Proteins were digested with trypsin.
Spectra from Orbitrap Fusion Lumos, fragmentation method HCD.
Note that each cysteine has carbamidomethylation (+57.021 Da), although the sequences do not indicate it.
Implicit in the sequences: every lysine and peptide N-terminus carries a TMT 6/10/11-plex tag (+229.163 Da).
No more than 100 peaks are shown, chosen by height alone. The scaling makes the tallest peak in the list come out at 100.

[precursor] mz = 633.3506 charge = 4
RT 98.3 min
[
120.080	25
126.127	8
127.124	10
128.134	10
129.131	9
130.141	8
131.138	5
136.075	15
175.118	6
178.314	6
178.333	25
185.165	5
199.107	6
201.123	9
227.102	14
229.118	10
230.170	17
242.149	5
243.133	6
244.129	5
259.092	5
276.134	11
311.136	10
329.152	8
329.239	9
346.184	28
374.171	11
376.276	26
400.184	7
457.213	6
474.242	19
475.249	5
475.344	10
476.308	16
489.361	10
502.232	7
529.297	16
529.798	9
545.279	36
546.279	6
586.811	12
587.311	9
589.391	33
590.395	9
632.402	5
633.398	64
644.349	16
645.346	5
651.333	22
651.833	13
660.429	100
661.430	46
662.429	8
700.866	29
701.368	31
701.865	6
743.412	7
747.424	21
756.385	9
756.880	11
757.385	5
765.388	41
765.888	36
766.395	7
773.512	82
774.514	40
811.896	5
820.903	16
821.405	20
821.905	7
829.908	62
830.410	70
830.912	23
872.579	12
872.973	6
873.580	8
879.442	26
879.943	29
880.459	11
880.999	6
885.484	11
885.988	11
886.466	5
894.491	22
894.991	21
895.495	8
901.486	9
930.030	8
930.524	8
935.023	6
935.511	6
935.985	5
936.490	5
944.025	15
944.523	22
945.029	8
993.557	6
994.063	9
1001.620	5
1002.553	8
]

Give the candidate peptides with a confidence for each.
VFLALVEEVEDRGTVVAQGGGR
Assignment confidence: confident, 99%
Other contenders: none in contention

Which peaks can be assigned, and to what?
175.12: y1, 346.18: y4, 474.24: y5, 545.28: y6, 644.35: y7, 743.41: y8, 901.49: y10, 529.30: y11^2, 586.81: y12^2, 651.33: y13^2, 700.87: y14^2, 765.39: y15^2, 829.91: y16^2, 879.44: y17^2, 935.99: y18^2, 329.24: b1, 476.31: b2, 589.39: b3, 660.43: b4, 773.51: b5, 872.58: b6, 1001.62: b7, 894.49: b14^2, 944.03: b15^2, 993.56: b16^2, 457.21: y5-NH3, 756.39: y15-H2O^2, 756.88: y15-NH3^2, 820.90: y16-H2O^2, 885.48: b14-H2O^2, 935.02: b15-H2O^2, 935.51: b15-NH3^2, 201.12: int TV, 229.12: int VE, 259.09: int EE, 120.08: imm. F, 230.17: tag ion, 126.13: reporter, 127.12: reporter, 128.13: reporter, 129.13: reporter, 130.14: reporter, 131.14: reporter, 475.25: y5 iso1, 529.80: y11^2 iso1, 546.28: y6 iso1, 587.31: y12^2 iso1, 590.40: b3 iso1, 651.83: y13^2 iso1, 661.43: b4 iso1, 662.43: b4 iso2, 701.37: y14^2 iso1, 701.87: y14^2 iso2, 757.39: y15-NH3^2 iso1, 765.89: y15^2 iso1, 766.40: y15^2 iso2, 774.51: b5 iso1, 821.41: y16-H2O^2 iso1, 821.91: y16-H2O^2 iso2, 830.41: y16^2 iso1, 830.91: y16^2 iso2, 873.58: b6 iso1, 879.94: y17^2 iso1, 885.99: b14-H2O^2 iso1, 894.99: b14^2 iso1, 895.50: b14^2 iso2, 936.49: y18^2 iso1, 944.52: b15^2 iso1, 945.03: b15^2 iso2, 994.06: b16^2 iso1

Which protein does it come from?
Protein unc-45 homolog A (UNC45A, Q9H3U1), residues 670 to 691.